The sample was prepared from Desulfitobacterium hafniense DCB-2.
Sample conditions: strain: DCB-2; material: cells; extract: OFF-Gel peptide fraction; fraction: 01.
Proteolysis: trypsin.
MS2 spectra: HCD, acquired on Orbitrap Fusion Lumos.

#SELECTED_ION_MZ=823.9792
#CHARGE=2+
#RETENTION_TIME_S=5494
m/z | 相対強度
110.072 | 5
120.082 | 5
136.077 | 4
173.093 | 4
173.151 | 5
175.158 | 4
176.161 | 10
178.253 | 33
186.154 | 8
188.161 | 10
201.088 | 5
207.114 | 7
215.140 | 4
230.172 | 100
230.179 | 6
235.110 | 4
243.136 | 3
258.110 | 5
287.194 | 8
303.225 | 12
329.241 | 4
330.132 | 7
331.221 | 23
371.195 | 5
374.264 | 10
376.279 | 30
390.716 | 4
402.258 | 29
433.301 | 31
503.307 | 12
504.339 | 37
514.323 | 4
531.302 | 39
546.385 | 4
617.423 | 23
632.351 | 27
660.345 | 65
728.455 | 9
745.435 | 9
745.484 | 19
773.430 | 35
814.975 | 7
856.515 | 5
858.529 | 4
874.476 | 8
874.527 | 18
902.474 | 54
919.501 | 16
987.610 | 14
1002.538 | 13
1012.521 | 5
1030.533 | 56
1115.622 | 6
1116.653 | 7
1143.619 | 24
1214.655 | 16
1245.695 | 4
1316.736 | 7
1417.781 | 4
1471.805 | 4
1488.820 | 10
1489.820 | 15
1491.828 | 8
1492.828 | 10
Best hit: [TMT6plex]-TAEELEQLAGK[TMT6plex] [99%]
Mods: a TMT 6/10/11-plex tag on the N-terminus and a TMT 6/10/11-plex tag on K11
Chemical formula: C66[13C]8H125N15[15N]2O24
Intensity explained: 80%
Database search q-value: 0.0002
Organism: Desulfitobacterium hafniense
Measured neutral mass: 1645.944 Da
Ion assignments: 230.172 = whole tag; 660.345 = b(4); 1030.533 = b(7); 902.474 = b(6); 531.302 = b(3); 504.339 = y(3); 773.430 = b(5); 433.301 = y(2); 376.279 = y(1); 402.258 = b(2); 632.351 = a(4); 1143.619 = b(8); 617.423 = y(4); 331.221 = b(1); 745.484 = y(5); 874.527 = y(6); 1214.655 = b(9); 987.610 = y(7); 1002.538 = a(7); 503.307 = a(3); 303.225 = a(1); 374.264 = a(2); 745.435 = a(5); 728.455 = y(5)-NH3; 874.476 = a(6); 814.975 = precursor-H2O++; 1316.736 = y(10); 1116.653 = y(8); 330.132 = AEE internal; 1115.622 = a(8); 1012.521 = b(7)-H2O; 371.195 = LEQ internal; 201.088 = AE internal; 258.110 = EQ internal; 856.515 = y(6)-H2O; 173.093 = AE-CO internal; 1245.695 = y(9); 215.140 = EL-CO internal; 243.136 = EL internal